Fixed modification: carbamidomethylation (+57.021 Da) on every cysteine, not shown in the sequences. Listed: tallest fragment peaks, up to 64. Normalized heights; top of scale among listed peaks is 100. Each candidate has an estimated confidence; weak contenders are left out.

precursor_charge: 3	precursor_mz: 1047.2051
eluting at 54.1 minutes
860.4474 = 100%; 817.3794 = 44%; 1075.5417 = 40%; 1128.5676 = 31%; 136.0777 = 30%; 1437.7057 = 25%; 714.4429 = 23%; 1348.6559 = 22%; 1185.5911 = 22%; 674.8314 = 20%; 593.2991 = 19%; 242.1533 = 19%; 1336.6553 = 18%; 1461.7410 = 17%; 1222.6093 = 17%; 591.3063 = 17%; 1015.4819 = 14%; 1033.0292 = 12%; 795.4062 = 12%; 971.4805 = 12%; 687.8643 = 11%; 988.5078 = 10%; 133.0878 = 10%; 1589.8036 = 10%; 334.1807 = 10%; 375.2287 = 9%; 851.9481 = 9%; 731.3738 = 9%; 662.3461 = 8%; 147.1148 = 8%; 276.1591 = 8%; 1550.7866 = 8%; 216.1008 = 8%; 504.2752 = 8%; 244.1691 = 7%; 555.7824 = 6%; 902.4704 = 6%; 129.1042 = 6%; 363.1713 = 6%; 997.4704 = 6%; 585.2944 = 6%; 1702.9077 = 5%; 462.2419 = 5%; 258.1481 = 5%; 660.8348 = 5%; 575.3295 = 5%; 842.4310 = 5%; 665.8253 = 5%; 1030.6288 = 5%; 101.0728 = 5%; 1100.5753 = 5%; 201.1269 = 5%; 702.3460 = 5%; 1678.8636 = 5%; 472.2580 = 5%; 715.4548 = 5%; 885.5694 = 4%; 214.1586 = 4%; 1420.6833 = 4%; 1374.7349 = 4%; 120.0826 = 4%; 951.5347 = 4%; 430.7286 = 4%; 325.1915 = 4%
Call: SRLDETDPTIGYIQITNFSQPTASEVEK (99%)
Mods: none | Chemical formula: C136H215N35O50 | Calculated mass: 3138.5357 Da | Mass error: +18.4 ppm | Intensity explained: 88% | Bond coverage: 21 of 27 | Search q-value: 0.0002 | Observed mass: 3138.593 Da
Peaks accounted for: immonium Q (101.0728), immonium F (120.0826), y1-H2O (129.1042), immonium Y (136.0777), y1 (147.1148), int IQ-CO (214.1586), int TN (216.1008), int IQ (242.1533), y2-H2O (258.1481), y2 (276.1591), int IGY (334.1807), int TNF (363.1713), y3 (375.2287), y8++ (430.7286), int GYIQ (462.2419), b4 (472.2580), y4 (504.2752), b10-H2O++ (555.7824), int PTASEV (585.2944), y5 (591.3063), b11++ (593.2991), y6 (662.3461), b12-H2O++ (665.8253), b12++ (674.8314), b6 (702.3460), b13++ (731.3738), b14++ (795.4062), b7 (817.3794), y8-H2O (842.4310), b15++ (851.9481), y8 (860.4474), b16++ (902.4704), y9-NH3 (971.4805), y9 (988.5078), b9-H2O (997.4704), b9 (1015.4819), b18++ (1033.0292), y10 (1075.5417), a10 (1100.5753), b10 (1128.5676), b11 (1185.5911), y11 (1222.6093), y12 (1336.6553), b12 (1348.6559), y13-NH3 (1420.6833), y13 (1437.7057), b13 (1461.7410), y14 (1550.7866), b14 (1589.8036), y15 (1678.8636)

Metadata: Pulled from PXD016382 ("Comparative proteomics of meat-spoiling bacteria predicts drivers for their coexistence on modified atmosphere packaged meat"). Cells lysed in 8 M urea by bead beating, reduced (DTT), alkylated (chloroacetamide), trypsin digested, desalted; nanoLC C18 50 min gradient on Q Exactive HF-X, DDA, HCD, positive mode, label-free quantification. Recorded for this sample: material: bacterial cells; medium: meat simulation medium; time: exponential growth phase. Proteins were cut into peptides with trypsin. Instrument used: Q Exactive HF-X. Fragmentation used: HCD.